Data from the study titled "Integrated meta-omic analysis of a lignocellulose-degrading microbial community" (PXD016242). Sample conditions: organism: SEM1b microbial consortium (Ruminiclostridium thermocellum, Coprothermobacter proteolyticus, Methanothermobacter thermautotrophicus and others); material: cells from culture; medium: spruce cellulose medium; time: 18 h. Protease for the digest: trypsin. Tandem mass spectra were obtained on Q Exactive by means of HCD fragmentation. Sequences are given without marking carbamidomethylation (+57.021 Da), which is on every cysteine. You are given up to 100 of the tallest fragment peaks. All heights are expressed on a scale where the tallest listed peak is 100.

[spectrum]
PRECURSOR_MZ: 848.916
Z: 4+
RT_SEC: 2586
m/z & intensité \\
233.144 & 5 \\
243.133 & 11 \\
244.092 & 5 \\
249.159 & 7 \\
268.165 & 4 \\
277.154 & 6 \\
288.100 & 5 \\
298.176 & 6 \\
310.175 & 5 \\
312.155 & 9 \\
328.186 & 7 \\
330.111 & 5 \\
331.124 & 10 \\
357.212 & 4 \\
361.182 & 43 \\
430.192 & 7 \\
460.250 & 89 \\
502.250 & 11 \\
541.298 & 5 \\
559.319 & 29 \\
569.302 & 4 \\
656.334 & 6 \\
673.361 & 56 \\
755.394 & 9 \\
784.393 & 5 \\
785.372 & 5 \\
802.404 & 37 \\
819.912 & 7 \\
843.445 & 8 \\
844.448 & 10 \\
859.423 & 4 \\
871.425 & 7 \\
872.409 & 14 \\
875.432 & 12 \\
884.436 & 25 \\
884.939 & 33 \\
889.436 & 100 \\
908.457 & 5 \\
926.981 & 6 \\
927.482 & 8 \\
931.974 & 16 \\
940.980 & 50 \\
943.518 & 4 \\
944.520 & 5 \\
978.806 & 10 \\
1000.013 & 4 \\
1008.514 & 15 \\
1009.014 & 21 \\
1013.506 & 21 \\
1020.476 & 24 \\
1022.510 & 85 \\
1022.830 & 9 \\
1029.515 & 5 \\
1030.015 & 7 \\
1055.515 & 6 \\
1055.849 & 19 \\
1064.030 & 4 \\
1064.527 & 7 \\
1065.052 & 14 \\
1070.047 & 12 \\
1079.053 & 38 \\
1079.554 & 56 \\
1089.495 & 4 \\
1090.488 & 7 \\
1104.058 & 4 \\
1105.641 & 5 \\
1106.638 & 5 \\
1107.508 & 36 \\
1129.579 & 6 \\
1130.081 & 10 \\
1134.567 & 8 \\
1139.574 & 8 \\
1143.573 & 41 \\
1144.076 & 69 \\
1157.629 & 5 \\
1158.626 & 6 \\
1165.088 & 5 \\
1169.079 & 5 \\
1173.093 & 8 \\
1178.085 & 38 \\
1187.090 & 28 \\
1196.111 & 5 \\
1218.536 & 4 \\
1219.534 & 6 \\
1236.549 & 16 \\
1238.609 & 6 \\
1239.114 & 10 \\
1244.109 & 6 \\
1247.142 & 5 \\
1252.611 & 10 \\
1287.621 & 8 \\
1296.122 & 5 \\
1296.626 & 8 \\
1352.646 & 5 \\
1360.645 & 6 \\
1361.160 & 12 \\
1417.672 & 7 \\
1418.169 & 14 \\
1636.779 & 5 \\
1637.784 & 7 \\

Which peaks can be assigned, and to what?
361.182 (y3 +EGR), 460.250 (y4 +V), 559.319 (y5 +V), 673.361 (y6 +N), 802.404 (y7 +E), 889.436 (y8 +S), 1020.476 (y9 +M), 1107.508 (y10 +S), 1236.549 (y11 +E), 978.806 (y25 3+), 1055.515 (y27 3+ +VM), 328.186 (b3 +EVV), 755.394 (b13 2+), 819.912 (b14 2+ +E), 884.436 (b15 2+ +E), 940.980 (b16 2+ +I), 1022.510 (b17 2+ +Y), 1079.053 (b18 2+ +L), 1143.573 (b19 2+ +E), 1187.090 (b20 2+ +S), 1252.611 (b21 2+ +M), 1296.122 (b22 2+ +S), 1360.645 (b23 2+ +E), 1417.672 (b24 2+ +N), 656.334 (y6-NH3), 784.393 (y7-H2O), 785.372 (y7-NH3), 871.425 (y8-H2O), 872.409 (y8-NH3), 1089.495 (y10-H2O), 1090.488 (y10-NH3), 1218.536 (y11-H2O), 1219.534 (y11-NH3), 310.175 (b3-H2O), 875.432 (b15-H2O 2+), 931.974 (b16-H2O 2+), 1013.506 (b17-H2O 2+), 1070.047 (b18-H2O 2+), 1178.085 (b20-H2O 2+), 1287.621 (b22-NH3 2+), 243.133 (int. EI), 244.092 (int. EN), 249.159 (int. IY-CO), 277.154 (int. IY), 331.124 (int. SEN), 430.192 (int. SENV), 884.939 (b15 2+ isotope), 1055.849 (y27 3+ isotope), 1079.554 (b18 2+ isotope), 1144.076 (b19 2+ isotope), 1296.626 (b22 2+ isotope), 1418.169 (b24 2+ isotope)

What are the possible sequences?
EVVMGIRPENIRDEEIYLESMSENVVEGR
Certainty: 99%
Other candidates: none

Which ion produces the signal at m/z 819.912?
That peak, m/z 819.912, is b14 2+: the first 14 residues (EVVMGIRPENIRDE), charge 2+.

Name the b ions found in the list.
b3, b13, b14, b15, b16, b17, b18, b19, b20, b21, b22, b23 and b24.